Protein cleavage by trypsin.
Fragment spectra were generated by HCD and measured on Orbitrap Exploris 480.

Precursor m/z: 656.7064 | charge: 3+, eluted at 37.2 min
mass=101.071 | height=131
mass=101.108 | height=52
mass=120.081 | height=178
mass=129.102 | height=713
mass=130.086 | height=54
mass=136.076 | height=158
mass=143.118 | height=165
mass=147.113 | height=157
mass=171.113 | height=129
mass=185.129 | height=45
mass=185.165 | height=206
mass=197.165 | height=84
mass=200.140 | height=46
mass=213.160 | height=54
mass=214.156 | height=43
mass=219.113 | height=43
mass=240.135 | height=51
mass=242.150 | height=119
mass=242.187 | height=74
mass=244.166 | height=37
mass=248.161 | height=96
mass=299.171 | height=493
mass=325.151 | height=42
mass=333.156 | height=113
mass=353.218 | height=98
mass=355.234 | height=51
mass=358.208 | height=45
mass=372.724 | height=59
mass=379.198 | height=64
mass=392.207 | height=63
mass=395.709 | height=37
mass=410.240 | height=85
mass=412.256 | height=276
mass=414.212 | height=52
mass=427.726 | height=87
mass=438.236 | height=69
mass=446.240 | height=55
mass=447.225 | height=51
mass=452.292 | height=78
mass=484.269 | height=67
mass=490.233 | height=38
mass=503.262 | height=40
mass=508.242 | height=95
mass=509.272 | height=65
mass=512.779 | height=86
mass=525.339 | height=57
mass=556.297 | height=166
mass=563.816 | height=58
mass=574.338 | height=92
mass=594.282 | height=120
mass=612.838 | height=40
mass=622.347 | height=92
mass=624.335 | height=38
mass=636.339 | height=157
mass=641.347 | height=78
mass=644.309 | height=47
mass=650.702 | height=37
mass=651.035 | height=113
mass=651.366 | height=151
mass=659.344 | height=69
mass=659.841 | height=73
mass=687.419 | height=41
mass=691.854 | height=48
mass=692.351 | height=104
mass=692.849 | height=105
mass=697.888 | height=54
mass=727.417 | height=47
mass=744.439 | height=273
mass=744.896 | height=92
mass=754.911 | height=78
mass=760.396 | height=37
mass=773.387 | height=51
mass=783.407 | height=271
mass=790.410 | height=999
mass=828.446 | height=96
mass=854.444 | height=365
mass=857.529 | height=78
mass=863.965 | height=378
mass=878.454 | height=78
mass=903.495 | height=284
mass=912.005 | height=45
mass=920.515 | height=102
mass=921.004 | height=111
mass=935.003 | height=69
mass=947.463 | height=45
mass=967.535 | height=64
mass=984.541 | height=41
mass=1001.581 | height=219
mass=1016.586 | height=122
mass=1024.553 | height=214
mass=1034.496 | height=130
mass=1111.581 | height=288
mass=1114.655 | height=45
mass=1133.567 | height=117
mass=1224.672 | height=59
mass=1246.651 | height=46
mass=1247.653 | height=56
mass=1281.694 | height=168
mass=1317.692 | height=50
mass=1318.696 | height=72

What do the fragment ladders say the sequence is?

The precursor at m/z 656.7064 with charge 3+ has a neutral mass of 1967.097 Da.

y ions: C-terminus first, starting mass water plus a proton (19.018):
y1 147.113: +128.095 = K
y2 248.161: +101.048 = T
y3 379.198: +131.037 = M
y4 508.242: +129.044 = E
y5 636.339: +128.097 = K
y6 783.407: +147.068 = F
y7 854.444: +71.037 = A
y8 967.535: +113.091 = L/I
y9 1024.553: +57.018 = G
y10 1111.581: +87.028 = S
y11 1224.672: +113.091 = L/I
y12 1281.694: +57.022 = G
Intact peptide (MH+) less the final y ion: 686.41 = a gap, left open

b series, N-terminal end first, starting from the mass of a proton (1.007):
b2 242.187: +241.180 = a mass that would fit K + L/I
b? 574.338: +332.151 = a gap, left open
b? 687.419: +113.081 = L/I
b? 744.439: +57.020 = G
b? 857.529: +113.090 = L/I
b? 1001.581: +144.052 = a mass that would fit G + S
b? 1114.655: +113.074 = L/I

These singly charged ions give only part of the sequence: <241.180><332.151>LGLSGLAFKEMTK. Leu and Ile weigh the same, so both are written L.

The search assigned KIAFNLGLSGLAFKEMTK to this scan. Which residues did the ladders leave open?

241.180 Da is KI, whose residues add up to 241.179.
332.151 Da is AFN, whose residues add up to 332.148.
Whole peptide: calculated 1967.091 Da, measured 1967.097.

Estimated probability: 99%
Fragment ions: 147.113 y1 | 248.161 y2 | 379.198 y3 | 508.242 y4 | 636.339 y5 | 783.407 y6 | 392.207 y6++ | 854.444 y7 | 427.726 y7++ | 967.535 y8 | 484.269 y8++ | 1024.553 y9 | 512.779 y9++ | 1111.581 y10 | 556.297 y10++ | 1224.672 y11 | 612.838 y11++ | 1281.694 y12 | 641.347 y12++ | 697.888 y13++ | 754.911 y14++ | 828.446 y15++ | 863.965 y16++ | 920.515 y17++ | 242.187 b2 | 574.338 b5 | 687.419 b6 | 744.439 b7 | 372.724 b7++ | 857.529 b8 | 1001.581 b10 | 1114.655 b11 | 129.102 y1-H2O | 130.086 y1-NH3 | 490.233 y4-H2O | 727.417 b7-NH3 | 984.541 b10-NH3 | 101.108 a1 | 650.702 prec-H2O+++ | 651.035 prec-NH3+++ | 143.118 internal LG-CO | 171.113 internal LG | 185.129 internal IA | 219.113 internal AF | 242.150 internal GLA | 333.156 internal AFN | 446.240 internal IAFN | 120.081 immonium F | 651.366 prec-NH3+++ isotope